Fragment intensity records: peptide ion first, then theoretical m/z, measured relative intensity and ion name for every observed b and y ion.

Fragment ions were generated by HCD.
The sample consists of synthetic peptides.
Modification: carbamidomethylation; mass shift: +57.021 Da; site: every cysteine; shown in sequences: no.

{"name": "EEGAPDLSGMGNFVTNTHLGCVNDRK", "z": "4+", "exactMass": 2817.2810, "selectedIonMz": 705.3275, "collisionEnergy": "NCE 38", "m_z": [147.113,211.122,259.092,303.214,316.114,387.151,396.195,418.241,481.248,484.204,532.284,549.777,599.231,600.301,631.352,657.323,707.846,712.315,757.381,791.383,830.915,848.404,856.368,887.936,916.447,961.488,981.967,1010.478,1053.994,1098.547,1110.536,1199.595,1313.638,1414.686,1513.754], "RelativeIntensity": [9,3,20,62,25,21,7,6,4,2,20,31,17,15,11,18,66,7,40,13,18,100,11,5,24,58,5,10,5,29,3,15,13,29,5], "annotation": ["y1","y5^3","b2","y2","b3","b4","y6^2","y3","y8^2","b5","y4","y9^2","b6","y10^2","y5","y11^2","y12^2","b7","y13^2","y6","y14^2","y7","b9","y15^2","y16^2","y8","y17^2","y18^2","y19^2","y9","y20^2","y10","y11","y12","y13"]}

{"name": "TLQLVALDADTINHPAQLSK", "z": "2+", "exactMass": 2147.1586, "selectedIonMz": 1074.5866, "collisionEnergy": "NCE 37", "m_z": [147.113,215.139,234.145,343.198,347.229,456.282,475.287,546.325,555.350,643.377,780.436,894.479,1007.563,1108.611,1223.638,1294.675,1409.702,1522.786,1593.823,1692.891], "RelativeIntensity": [5,41,11,100,9,39,7,10,5,92,18,15,5,12,5,11,13,10,18,8], "annotation": ["y1","b2","y2","b3","y3","b4","y4","y5","b5","y6","y7","y8","y9","y10","y11","y12","y13","y14","y15","y16"]}

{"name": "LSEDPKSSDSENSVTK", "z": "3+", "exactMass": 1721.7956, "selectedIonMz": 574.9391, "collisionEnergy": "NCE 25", "m_z": [147.113,201.123,248.160,382.693,434.261,445.193,480.219,548.304,588.257,591.286,639.812,677.346,688.794,697.326,761.847,764.378,805.363,879.405,966.437,1053.469], "RelativeIntensity": [3,27,3,3,1,14,4,7,1,1,83,3,2,13,63,4,100,2,2,4], "annotation": ["y1","b2","y2","y7^2","y4","b4","b9^2","y5","b11^2","y11^2","y12^2","y6","b13^2","y13^2","y14^2","y7","y15^2","y8","y9","y10"]}

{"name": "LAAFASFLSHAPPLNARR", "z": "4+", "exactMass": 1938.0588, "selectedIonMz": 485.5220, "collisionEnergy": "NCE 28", "m_z": [175.119,185.128,256.166,258.654,344.533,363.722,373.544,403.234,411.239,412.248,447.767,460.262,489.272,512.951,516.297,516.300,559.812,561.974,585.653,609.332,616.355,689.889,708.372,726.437,733.405,768.923,769.412,823.490,842.458,877.976,894.527], "RelativeIntensity": [7,55,14,1,3,1,5,2,6,25,22,12,35,62,28,28,64,62,57,18,43,37,1,2,85,100,84,6,18,1,2], "annotation": ["y1","b2","b3","y4^2","y9^3","y6^2","y10^3","b4","y11^3","y7^2","y8^2","y12^3","y13^3","y14^3","y9^2","y4","y10^2","y15^3","y16^3","y17^3","y11^2","y12^2","b7","y6","y13^2","y14^2","b15^2","y7","y15^2","y16^2","y8"]}

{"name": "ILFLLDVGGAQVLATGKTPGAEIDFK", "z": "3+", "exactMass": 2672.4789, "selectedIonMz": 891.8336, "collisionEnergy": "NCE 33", "m_z": [147.113,227.175,294.181,326.171,374.244,409.208,487.328,522.292,651.335,873.475,876.446,901.986,930.497,977.494,980.031,1037.544,1094.086,1150.628,1162.610,1224.163,1263.658,1334.695,1447.779,1546.848], "RelativeIntensity": [13,100,36,5,90,18,25,12,7,6,56,8,37,22,18,30,15,11,23,8,22,27,19,7], "annotation": ["y1","b2","y2","y5^2","b3","y3","b4","y4","y5","y17^2","y8","y18^2","y19^2","y9","y20^2","y21^2","y22^2","y23^2","y11","y24^2","y12","y13","y14","y15"]}

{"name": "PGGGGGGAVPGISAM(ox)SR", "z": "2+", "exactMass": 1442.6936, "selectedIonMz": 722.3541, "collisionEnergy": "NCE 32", "m_z": [155.081,175.119,212.103,262.151,269.124,326.146,383.167,409.186,417.711,440.189,467.245,480.223,511.226,567.255,610.294,680.340,707.347,737.361,834.414,877.453,933.482,1004.519,1061.541,1118.562,1175.584,1232.605,1289.627,1346.648], "RelativeIntensity": [7,4,9,2,9,7,5,2,2,4,2,3,55,9,48,1,1,5,100,2,10,4,5,4,2,1,3,4], "annotation": ["b2","y1","b3","y2","b4","b5","b6","y3","y8^2","b7","y9^2","y4","b8","y5","b9","y6","b10","y7","y8","b12","y9","y10","y11","y12","y13","y14","y15","y16"]}

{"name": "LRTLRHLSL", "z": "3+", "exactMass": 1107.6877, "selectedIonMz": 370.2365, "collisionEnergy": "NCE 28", "m_z": [110.071,132.102,135.600,219.134,270.192,320.716,332.218,371.240,389.246,445.788,469.277,484.324,489.304,498.309,625.378,640.425,777.484], "RelativeIntensity": [13,24,1,21,2,22,1,1,100,35,1,1,52,17,1,16,1], "annotation": ["imm H","y1","b2^2","y2","b2","b5^2","y3","b3","b6^2","b7^2","y4","b4","b8^2","y8^2","y5","b5","b6"]}

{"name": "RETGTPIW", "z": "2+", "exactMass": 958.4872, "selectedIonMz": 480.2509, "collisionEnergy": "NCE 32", "m_z": [205.097,273.138,286.151,318.181,321.664,387.199,415.234,444.220,545.268,642.321,755.405], "RelativeIntensity": [52,2,1,3,2,1,4,5,100,7,71], "annotation": ["y1","b5^2","b2","y2","b6^2","b3","y3","b4","b5","b6","b7"]}

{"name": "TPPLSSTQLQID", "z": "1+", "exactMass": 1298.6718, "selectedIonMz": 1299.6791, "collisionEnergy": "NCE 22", "m_z": [496.277,583.309,616.330,684.356,717.378,804.410,812.415,891.442,925.499,1053.557,1101.579,1166.642,1198.631], "RelativeIntensity": [2,5,3,6,4,3,27,6,63,66,28,100,6], "annotation": ["b5","b6","y5","b7","y6","y7","b8","y8","b9","b10","y10","b11","y11"]}

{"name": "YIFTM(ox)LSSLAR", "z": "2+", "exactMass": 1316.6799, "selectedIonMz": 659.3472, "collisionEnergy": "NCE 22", "m_z": [175.119,246.156,277.155,359.240,397.215,424.223,446.272,447.739,521.273,525.271,533.304,577.816,646.388,672.306,785.390,793.424,872.422,894.471,959.454,1041.540,1072.538,1143.575,1154.624], "RelativeIntensity": [6,9,60,5,3,14,14,7,97,7,30,8,25,8,7,23,5,40,2,100,2,3,2], "annotation": ["y1","y2","b2","y3","y7^2","b3","y4","y8^2","y9^2","b4","y5","y10^2","y6","b5","b6","y7","b7","y8","b8","y9","b9","b10","y10"]}

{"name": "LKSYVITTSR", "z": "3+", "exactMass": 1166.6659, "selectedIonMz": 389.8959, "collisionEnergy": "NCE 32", "m_z": [175.119,182.103,232.627,242.186,262.151,329.218,363.199,464.246,492.282,527.798,577.330,591.350,676.399,704.434,839.462,926.494], "RelativeIntensity": [17,1,1,7,12,3,33,100,4,1,20,11,1,1,1,1], "annotation": ["y1","y3^2","y4^2","b2","y2","b3","y3","y4","b4","y9^2","y5","b5","y6","b6","y7","y8"]}